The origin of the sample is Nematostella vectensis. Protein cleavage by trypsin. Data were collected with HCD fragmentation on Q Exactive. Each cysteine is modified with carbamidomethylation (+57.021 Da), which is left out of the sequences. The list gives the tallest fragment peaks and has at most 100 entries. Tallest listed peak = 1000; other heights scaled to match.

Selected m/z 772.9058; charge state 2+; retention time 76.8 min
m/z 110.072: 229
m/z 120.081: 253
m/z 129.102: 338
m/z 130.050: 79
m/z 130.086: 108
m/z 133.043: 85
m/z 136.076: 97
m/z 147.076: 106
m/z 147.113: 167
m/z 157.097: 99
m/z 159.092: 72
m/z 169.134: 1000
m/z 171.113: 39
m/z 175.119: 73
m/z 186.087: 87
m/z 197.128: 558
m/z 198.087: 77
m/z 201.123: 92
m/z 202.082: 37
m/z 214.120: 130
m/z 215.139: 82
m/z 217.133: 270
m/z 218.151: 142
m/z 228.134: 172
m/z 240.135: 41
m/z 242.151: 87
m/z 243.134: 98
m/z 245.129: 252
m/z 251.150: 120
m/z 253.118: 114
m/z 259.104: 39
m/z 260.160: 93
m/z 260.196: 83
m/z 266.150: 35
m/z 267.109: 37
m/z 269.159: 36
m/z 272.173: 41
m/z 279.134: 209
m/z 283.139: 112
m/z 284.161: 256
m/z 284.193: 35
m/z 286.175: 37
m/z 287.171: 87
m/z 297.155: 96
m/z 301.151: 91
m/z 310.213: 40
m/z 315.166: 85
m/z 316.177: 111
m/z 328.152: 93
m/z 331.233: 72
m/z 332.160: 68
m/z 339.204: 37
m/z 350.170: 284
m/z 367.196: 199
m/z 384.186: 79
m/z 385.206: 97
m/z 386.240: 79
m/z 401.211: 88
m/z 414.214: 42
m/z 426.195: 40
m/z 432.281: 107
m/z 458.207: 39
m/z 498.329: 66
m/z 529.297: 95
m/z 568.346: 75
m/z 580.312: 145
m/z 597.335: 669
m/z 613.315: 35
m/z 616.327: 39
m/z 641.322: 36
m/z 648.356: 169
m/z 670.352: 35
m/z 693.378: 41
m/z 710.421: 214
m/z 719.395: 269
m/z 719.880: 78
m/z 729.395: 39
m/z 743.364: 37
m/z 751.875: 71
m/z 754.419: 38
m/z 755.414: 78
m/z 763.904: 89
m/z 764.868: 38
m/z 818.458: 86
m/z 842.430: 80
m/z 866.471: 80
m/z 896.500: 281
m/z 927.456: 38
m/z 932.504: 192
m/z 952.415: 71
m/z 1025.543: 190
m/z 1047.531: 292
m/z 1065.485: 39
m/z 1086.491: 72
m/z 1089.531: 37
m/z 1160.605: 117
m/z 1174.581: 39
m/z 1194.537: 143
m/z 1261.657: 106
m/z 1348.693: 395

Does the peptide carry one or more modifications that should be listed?
No modifications to list.

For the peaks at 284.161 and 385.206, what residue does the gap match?
The step is 101.045; threonine (T) has residue mass 101.048 and matches it.

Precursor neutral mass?
Multiplying (m/z − 1.00728) by 2 gives a neutral mass of 1543.797 Da.

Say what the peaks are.
147.113	y1
218.151	y2
331.233	y3
432.281	y4
648.356	y6
719.395	y7
818.458	y8
932.504	y9
1047.531	y10
1160.605	y11
1261.657	y12
1348.693	y13
197.128	b2
284.161	b3
385.206	b4
613.315	b6
129.102	y1-H2O
130.086	y1-NH3
201.123	y2-NH3
266.150	b3-H2O
367.196	b4-H2O
169.134	a2
763.904	p-H2O++
286.175	int TLA

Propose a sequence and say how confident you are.
PVSTIDNVASETLAK 90%

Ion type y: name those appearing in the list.
y1, y2, y3, y4, y6, y7, y8, y9, y10, y11, y12 and y13.

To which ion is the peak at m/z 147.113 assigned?
The identity of the m/z 147.113 peak is y1: the last residue (K), charge 1+.